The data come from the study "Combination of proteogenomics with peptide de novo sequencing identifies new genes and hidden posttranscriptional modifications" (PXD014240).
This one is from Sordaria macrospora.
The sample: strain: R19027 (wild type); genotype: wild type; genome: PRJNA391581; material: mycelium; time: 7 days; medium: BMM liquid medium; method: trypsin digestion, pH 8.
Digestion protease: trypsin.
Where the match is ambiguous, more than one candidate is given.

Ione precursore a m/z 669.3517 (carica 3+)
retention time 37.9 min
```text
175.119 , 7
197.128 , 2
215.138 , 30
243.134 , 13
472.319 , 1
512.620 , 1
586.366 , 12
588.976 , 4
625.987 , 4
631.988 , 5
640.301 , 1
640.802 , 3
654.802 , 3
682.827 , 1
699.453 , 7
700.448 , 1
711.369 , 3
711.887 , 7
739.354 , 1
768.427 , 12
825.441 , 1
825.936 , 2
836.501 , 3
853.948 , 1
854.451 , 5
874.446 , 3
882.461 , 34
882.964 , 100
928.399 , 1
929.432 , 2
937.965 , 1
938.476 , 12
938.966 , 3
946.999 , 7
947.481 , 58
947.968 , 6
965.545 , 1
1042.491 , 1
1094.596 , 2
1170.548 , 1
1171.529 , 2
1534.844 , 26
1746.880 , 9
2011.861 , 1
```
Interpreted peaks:
- 175.119: y1 +R
- 472.319: y4 +ALI
- 586.366: y5 +N
- 699.453: y6 +I
- 836.501: y7 +H
- 965.545: y8 +E
- 1094.596: y9 +E
- 1534.844: y13
- 825.441: y14^2 +D
- 853.948: y15^2 +G
- 882.461: y16^2 +G
- 243.134: b2 +IE
- 1170.548: b11
- 1746.880: y16-17
- 937.965: y17-18^2
- 938.476: y17-17^2
- 215.138: a2
Best match: IEGGDLGNREEHINALIR, probability 99%
Monoisotopic mass: 2005.0341 Da
Precursor error: -0.4 ppm
Explained intensity: 40%
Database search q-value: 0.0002
Protein: 60S ribosomal protein L7 (SMACR_02108, A0A8S8ZG88)
Residues: 228-245
Taxon: Sordaria macrospora
Residues the ladder does not order: I1-E2, L6-R9, A15-I17